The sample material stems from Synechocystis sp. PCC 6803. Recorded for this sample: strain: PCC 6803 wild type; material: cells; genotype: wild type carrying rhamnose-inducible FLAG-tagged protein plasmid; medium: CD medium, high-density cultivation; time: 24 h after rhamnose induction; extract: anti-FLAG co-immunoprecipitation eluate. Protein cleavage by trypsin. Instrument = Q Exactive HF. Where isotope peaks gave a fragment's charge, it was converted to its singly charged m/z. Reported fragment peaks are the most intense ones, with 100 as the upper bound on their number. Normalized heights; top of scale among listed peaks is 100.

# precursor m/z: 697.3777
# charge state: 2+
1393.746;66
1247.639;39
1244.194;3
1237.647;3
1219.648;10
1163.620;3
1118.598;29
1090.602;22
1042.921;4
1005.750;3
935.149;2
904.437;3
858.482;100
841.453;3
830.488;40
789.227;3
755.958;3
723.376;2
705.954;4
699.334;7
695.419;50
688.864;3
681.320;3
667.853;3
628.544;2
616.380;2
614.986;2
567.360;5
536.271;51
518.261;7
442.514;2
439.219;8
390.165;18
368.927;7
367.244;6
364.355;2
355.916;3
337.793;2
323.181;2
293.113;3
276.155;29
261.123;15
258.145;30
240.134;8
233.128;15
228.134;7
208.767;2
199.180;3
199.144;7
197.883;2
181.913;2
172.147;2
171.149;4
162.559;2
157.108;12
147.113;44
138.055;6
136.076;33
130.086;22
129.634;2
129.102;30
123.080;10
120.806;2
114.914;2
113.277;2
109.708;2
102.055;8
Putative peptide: RPITVQYPYEK
Estimated probability: 99%
Theoretical neutral mass: 1392.7402 Da | Share of listed intensity explained: 84% | Bonds covered: 8 of 10 | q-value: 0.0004 | From protein: NAD(P)H-quinone oxidoreductase subunit I (ndhI, P26525) | Location: 37-47 | Species: Synechocystis sp. | Precursor neutral mass: 1392.741 Da | Residues the ladder does not order: P2-I3, T4-V5
What each peak is: 102.06 E immonium | 129.10 y1-H2O | 130.09 y1-NH3 | 136.08 Y immonium | 147.11 y1 | 228.13 int. VQ | 233.13 int. YP-CO | 258.15 y2-H2O | 261.12 int. YP | 276.16 y2 | 293.11 int. YE | 367.24 b3 | 390.17 int. PYE | 439.22 y3 | 518.26 y4-H2O | 536.27 y4 | 567.36 b5 | 681.32 y5-H2O | 688.86 prec-NH3²⁺ | 695.42 b6 | 699.33 y5 | 830.49 a7 | 841.45 b7-NH3 | 858.48 b7 | 1090.60 a9 | 1118.60 b9 | 1219.65 a10 | 1237.65 y10 | 1247.64 b10 | 1393.75 prec